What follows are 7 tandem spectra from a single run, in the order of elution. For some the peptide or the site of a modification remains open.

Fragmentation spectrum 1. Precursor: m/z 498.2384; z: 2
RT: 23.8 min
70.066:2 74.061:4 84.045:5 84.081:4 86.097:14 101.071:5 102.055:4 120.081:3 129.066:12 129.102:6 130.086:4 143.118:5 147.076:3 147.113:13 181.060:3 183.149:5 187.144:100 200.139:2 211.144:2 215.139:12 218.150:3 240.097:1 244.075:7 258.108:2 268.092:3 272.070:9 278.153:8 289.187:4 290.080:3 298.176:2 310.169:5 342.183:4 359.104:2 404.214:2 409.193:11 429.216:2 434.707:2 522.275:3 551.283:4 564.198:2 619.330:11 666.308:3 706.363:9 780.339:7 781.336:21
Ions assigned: y1 147.11; y2 218.15; y3 289.19; y4 404.21; y5 551.28; y6 666.31; y7 781.34; b2 215.14; y1-H2O 129.10; y1-NH3 130.09; y2-H2O 200.14; a1 74.06; a2 187.14; internal DAA 258.11; imm K-NH3 84.08; imm L/I 86.10; imm F 120.08
Peptide matches: {"TLN[Deamidated]DFDAAK": 0.99}
Organism: Psylliodes chrysocephalus

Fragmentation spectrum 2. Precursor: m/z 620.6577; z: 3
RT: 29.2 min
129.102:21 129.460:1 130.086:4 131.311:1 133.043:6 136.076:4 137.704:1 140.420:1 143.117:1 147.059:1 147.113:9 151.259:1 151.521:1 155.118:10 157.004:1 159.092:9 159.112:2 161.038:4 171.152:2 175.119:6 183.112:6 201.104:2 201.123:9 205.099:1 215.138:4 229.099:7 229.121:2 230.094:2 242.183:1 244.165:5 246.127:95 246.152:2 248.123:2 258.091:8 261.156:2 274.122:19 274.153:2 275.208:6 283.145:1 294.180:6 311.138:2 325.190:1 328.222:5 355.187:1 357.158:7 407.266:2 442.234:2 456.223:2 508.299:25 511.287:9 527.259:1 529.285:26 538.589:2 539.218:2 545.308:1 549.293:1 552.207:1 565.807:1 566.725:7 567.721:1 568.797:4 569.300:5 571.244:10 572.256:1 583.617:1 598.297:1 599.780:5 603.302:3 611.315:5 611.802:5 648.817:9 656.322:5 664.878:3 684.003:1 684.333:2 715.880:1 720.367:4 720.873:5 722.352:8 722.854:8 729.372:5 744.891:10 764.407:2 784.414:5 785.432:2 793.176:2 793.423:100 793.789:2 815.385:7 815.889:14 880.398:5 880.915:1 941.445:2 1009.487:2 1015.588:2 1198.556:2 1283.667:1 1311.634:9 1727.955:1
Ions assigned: y1 147.11; y2 275.21; y9 1015.59; y9²⁺ 508.30; y10²⁺ 565.81; y12²⁺ 664.88; y13²⁺ 744.89; y14²⁺ 793.42; y14³⁺ 529.29; b2 274.12; y1-H2O 129.10; y1-NH3 130.09; y14-H2O²⁺ 784.41; a1 133.04; a2 246.13; internal PC[Carbamidomethyl]-CO 230.09; internal PC[Carbamidomethyl] 258.09; internal PC[Carbamidomethyl]V 357.16; internal PC[Carbamidomethyl]VV 456.22
Peptide matches: {"C[Carbamidomethyl]LPC[Carbamidomethyl]VVDVRDEGAIKK isolated at M+1": 0.90}
Organism: Psylliodes chrysocephalus

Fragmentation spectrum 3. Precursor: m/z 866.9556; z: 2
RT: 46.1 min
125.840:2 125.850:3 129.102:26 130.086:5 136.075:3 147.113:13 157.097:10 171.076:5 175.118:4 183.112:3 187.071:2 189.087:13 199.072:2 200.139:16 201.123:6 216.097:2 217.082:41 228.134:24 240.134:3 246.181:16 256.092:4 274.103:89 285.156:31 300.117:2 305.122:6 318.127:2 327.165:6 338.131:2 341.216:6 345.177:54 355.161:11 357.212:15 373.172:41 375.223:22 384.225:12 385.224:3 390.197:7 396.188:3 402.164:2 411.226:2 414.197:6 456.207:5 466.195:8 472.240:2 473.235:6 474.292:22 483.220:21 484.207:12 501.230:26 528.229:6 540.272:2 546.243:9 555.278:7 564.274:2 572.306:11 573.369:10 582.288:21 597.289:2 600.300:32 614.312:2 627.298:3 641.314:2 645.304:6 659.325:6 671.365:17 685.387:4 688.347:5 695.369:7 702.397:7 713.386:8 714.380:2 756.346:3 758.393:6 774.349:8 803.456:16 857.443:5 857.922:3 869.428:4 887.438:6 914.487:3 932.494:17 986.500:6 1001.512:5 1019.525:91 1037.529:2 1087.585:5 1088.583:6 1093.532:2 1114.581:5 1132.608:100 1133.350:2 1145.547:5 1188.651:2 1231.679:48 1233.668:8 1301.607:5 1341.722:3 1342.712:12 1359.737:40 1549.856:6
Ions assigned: y1 147.11; y2 246.18; y3 375.22; y4 474.29; y6 702.40; y7 803.46; y8 932.49; y9 1019.53; y10 1132.61; y11 1231.68; y12 1359.74; b2 217.08; b3 274.10; b4 373.17; b5 501.23; b6 600.30; b7 713.39; y1-H2O 129.10; y1-NH3 130.09; y3-H2O 357.21; y8-H2O 914.49; y9-H2O 1001.51; y12-H2O 1341.72; y12-NH3 1342.71; y12-H2O²⁺ 671.37; b2-H2O 199.07; b3-H2O 256.09; b4-H2O 355.16; b5-H2O 483.22; b5-NH3 484.21; b6-H2O 582.29; b7-H2O 695.37; a2 189.09; a4 345.18; a5 473.24; a6 572.31; a7 685.39; prec-H2O²⁺ 857.44; internal GV 157.10; internal IS-H2O 183.11; internal EG 187.07; internal VQ-CO 200.14; internal IS 201.12; internal VQ 228.13; internal GVQ 285.16; internal SET-H2O 300.12; internal SET 318.13; internal QVI 341.22; internal GVQV 384.23; internal EGVQ 414.20
Peptide matches: {"SEGVQVISETEVVEVK isolated at M+1": 0.99}
Organism: Psylliodes chrysocephalus

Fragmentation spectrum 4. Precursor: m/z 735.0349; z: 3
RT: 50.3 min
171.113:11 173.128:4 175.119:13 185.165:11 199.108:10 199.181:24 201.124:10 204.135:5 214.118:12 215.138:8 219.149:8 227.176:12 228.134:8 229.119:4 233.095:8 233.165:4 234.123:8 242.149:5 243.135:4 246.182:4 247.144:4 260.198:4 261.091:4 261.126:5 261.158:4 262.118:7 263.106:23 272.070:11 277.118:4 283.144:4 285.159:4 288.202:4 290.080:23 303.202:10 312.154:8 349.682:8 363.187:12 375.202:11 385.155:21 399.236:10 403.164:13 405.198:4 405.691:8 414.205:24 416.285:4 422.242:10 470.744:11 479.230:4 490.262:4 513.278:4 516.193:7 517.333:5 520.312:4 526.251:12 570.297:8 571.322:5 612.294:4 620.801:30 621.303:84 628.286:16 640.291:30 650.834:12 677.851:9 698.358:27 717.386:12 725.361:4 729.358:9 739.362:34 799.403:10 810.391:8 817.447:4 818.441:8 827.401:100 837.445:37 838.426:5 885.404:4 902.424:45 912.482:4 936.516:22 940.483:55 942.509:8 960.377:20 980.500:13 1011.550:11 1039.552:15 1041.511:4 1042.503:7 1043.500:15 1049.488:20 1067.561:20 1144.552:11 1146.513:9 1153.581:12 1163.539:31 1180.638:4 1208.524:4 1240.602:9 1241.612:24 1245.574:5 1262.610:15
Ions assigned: y3 363.19; y4 526.25; y5 640.29; y6 739.36; y7 902.42; y8 1049.49; y9 1163.54; y10 1262.61; b3 399.24; b4 513.28; b5 570.30; b6 698.36; b6²⁺ 349.68; b7 827.40; b7²⁺ 414.21; b8 940.48; b8²⁺ 470.74; b9 1039.55; b10 1153.58; b11²⁺ 650.83; y7-NH3 885.40; y9-NH3 1146.51; y10-NH3 1245.57; b7-H2O²⁺ 405.20; b7-NH3²⁺ 405.69; a7 799.40; a9 1011.55
Peptide matches: {"RLENGQEIVNFYVNYSEK isolated at M+1": 0.99}
Organism: Psylliodes chrysocephalus

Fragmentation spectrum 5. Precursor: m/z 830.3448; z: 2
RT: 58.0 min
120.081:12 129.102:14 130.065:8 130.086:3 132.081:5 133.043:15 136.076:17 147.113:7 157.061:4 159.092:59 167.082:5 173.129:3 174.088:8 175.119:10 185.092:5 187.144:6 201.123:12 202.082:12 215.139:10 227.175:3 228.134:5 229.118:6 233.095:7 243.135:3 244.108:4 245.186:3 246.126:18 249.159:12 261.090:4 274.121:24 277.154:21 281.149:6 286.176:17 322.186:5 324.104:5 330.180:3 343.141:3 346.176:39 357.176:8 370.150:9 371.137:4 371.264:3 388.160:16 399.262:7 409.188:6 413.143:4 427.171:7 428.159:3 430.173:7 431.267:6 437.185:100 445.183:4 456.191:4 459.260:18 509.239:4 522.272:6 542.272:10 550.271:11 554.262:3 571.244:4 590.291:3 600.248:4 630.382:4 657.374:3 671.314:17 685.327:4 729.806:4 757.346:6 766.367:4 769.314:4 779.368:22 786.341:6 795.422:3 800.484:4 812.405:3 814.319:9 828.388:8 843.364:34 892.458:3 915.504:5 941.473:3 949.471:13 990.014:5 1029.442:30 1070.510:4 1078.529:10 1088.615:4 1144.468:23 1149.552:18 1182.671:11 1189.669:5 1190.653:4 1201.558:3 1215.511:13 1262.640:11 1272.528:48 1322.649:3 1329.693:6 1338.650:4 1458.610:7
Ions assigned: y1 175.12; y2 322.19; y4 542.27; y5 671.31; y6 786.34; y7 843.36; y8 1029.44; y9 1144.47; y10 1215.51; y11 1272.53; y12 1458.61; y12²⁺ 729.81; b2 202.08; b3 388.16; b4 445.18; y6-NH3 769.31; b3-H2O 370.15; b3-NH3 371.14; b4-H2O 427.17; b4-NH3 428.16; a2 174.09; internal WGAD 430.17; imm F 120.08; imm Y 136.08; imm W 159.09
Peptide matches: {"NSWGADWGDEGYFR": 0.75}

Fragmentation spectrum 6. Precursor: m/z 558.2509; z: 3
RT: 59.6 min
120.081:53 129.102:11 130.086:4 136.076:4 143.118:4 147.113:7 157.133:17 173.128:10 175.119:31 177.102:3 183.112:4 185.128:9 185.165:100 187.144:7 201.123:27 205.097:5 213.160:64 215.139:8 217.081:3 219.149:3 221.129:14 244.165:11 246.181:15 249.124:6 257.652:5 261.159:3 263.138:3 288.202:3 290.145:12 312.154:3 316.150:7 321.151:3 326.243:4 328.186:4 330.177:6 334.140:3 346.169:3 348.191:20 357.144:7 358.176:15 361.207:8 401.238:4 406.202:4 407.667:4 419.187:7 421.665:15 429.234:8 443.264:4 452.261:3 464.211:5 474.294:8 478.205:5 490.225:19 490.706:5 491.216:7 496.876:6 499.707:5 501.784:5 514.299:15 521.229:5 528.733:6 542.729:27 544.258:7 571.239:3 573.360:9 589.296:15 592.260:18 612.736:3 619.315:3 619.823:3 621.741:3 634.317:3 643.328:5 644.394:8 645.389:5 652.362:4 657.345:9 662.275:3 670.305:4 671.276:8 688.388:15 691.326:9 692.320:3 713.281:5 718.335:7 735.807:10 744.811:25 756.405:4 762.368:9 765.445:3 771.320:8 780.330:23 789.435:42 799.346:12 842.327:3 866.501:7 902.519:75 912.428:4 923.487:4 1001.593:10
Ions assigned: y1 175.12; y2 290.15; y3 419.19; y4 490.23; y5 589.30; y6 718.34; y10²⁺ 621.74; y11²⁺ 671.28; y12²⁺ 744.81; y12³⁺ 496.88; y13²⁺ 780.33; b2 185.13; b6 713.28; b7 842.33; y10-H2O²⁺ 612.74; y11-H2O²⁺ 662.28; y12-H2O²⁺ 735.81; y13-H2O²⁺ 771.32; a2 157.13; imm F 120.08
Peptide matches: {"LAFVEDELEVAEDR + a calcium ion in place of two protons (+37.947 Da) (site open)": 0.90}
Organism: Psylliodes chrysocephalus

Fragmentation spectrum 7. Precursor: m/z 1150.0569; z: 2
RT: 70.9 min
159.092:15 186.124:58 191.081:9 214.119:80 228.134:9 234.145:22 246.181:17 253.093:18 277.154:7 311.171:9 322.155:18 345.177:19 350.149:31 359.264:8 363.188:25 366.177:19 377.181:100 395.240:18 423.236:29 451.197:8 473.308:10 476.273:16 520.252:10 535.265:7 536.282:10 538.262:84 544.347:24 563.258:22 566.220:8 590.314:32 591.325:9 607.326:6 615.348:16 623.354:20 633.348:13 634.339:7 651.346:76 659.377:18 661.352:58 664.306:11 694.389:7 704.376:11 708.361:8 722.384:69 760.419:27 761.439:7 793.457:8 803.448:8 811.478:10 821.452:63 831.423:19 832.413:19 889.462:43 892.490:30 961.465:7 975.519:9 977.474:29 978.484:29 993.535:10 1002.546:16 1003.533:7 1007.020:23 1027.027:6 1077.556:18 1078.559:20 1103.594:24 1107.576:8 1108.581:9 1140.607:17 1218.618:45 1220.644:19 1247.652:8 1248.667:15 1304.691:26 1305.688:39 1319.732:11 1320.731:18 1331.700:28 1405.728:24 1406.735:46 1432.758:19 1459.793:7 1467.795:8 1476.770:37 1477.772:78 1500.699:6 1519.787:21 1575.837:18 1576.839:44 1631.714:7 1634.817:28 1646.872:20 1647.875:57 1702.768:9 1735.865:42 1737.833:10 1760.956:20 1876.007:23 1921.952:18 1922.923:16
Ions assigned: y2 234.15; y3 363.19; y4 476.27; y5 590.31; y6 661.35; y7 760.42; y8 889.46; y9 1002.55; y10 1103.59; y11 1218.62; y12 1331.70; y13 1432.76; y14 1519.79; y15 1634.82; y16 1735.87; y17 1921.95; y17²⁺ 961.47; b2 214.12; b3 377.18; b4 563.26; b5 664.31; y3-H2O 345.18; y13-NH3²⁺ 708.36; a2 186.12; a4 535.27; internal YWT 451.20; imm W 159.09
Peptide matches: {"NVYWTDSTLDTIEVANIESK isolated at M+1": 0.99}
Organism: Psylliodes chrysocephalus

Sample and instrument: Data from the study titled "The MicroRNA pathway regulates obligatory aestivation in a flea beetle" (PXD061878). The biological material was derived from Psylliodes chrysocephalus. Sample details: material: whole body, adult females (pool of 4). Protein digestion was performed with trypsin. The instrument was Q Exactive, and the fragmentation method was HCD.